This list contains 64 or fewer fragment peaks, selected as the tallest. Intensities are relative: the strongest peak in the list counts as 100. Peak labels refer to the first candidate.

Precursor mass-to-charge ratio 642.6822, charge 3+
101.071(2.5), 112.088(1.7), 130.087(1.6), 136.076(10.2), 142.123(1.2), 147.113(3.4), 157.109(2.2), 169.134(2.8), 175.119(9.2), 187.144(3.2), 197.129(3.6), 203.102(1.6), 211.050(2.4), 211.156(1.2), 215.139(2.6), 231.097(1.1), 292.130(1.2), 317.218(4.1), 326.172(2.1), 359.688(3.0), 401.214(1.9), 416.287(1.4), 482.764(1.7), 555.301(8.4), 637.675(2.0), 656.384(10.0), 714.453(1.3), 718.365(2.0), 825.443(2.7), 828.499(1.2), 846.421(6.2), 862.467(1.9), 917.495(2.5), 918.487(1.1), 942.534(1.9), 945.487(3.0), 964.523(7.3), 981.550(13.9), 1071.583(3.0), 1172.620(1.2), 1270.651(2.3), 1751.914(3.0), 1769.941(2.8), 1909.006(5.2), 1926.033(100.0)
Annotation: 175.119 -> y1+ +R | 401.214 -> y3+ +PE | 656.384 -> y5+ +VR | 981.550 -> y8+ +PVE | 1769.941 -> y16+ | 555.301 -> b6+ | 718.365 -> b7+ +Y | 359.688 -> b7++ | 846.421 -> b8+ +Q | 945.487 -> b9+ +V | 1270.651 -> b12+ +PVE | 1751.914 -> b16+ | 157.109 -> y1-H2O+ | 964.523 -> y8-NH3+ | 482.764 -> y8-NH3++ | 917.495 -> a9+ | 1926.033 -> prec+ | 326.172 -> internal PVE | 101.071 -> imm. Q | 112.088 -> imm. R-NH3 | 136.076 -> imm. Y
Rank 1: RVGGANYQVPVEVRPER
Confidence: 0.99
Close rivals: none
Mods: none
Elemental formula: C83H136N28O25
Mass error: +0.8 ppm
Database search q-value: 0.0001
Protein's organism: Bacillus subtilis

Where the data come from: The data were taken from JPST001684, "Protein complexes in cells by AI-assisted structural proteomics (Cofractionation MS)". The sample comes from Bacillus subtilis subsp. subtilis str. 168. Sample conditions: strain: 168. The protease used was trypsin. Tandem mass spectra were obtained on Q Exactive.